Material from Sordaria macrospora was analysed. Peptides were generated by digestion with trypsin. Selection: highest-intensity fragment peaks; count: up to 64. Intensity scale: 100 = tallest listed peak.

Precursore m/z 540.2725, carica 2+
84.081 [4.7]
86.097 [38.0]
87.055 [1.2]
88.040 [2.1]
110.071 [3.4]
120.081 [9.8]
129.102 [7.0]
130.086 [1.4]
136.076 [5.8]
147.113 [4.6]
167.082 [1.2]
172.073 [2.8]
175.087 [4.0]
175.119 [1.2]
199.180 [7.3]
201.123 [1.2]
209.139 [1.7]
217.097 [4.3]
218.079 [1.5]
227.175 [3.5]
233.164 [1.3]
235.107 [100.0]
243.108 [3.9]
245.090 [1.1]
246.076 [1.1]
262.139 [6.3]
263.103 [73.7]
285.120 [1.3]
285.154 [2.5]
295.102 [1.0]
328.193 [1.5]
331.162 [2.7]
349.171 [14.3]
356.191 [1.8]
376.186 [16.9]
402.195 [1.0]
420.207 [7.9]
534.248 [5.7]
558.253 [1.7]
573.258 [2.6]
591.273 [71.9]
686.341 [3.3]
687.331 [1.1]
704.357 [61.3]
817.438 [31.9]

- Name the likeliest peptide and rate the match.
  #1 DFLLGNASDK [99%]

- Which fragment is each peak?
  immonium K-NH3 84.081
immonium L/I 86.097
immonium N 87.055
a1+ 88.040
immonium F 120.081
y1-H2O+ 129.102
y1-NH3+ 130.086
y1+ 147.113
GN internal 172.073
LL-CO internal 199.180
LL internal 227.175
a2+ 235.107
GNA internal 243.108
b2-H2O+ 245.090
y2+ 262.139
b2+ 263.103
LGN internal 285.154
y3-H2O+ 331.162
y3+ 349.171
LGNA internal 356.191
b3+ 376.186
y4-H2O+ 402.195
y4+ 420.207
y5+ 534.248
y6-H2O+ 573.258
y6+ 591.273
y7-H2O+ 686.341
y7-NH3+ 687.331
y7+ 704.357
y8+ 817.438

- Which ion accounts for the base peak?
  The ion a2+ accounts for m/z 235.107: the first 2 residues (DF), charge 1+, minus CO.